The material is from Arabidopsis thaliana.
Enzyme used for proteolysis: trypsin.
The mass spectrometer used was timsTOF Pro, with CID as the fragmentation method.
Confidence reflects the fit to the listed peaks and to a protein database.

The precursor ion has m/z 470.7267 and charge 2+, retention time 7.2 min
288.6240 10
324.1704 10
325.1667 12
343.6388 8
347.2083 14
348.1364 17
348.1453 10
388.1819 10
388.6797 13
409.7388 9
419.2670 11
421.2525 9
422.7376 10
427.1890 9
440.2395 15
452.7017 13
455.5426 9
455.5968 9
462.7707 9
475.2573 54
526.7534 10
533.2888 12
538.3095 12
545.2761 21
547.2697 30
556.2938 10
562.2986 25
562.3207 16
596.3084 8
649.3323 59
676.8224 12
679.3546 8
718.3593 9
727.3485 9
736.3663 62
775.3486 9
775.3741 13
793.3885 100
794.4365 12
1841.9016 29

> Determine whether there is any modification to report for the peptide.
No, none to report.

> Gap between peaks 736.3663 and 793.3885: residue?
The residue mass of glycine (G) is 57.0215, which matches the gap of 57.0222.

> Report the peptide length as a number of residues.
The peptide is 9 residues long.

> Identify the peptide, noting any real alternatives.
FGSSSQTAR
ID confidence: confident, 99%
Also possible: none found

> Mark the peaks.
325.1667,y6++
347.2083,y3
388.6797,y8-NH3++
545.2761,y5-NH3
562.2986,y5
649.3323,y6
718.3593,y7-H2O
736.3663,y7
775.3741,y8-H2O
793.3885,y8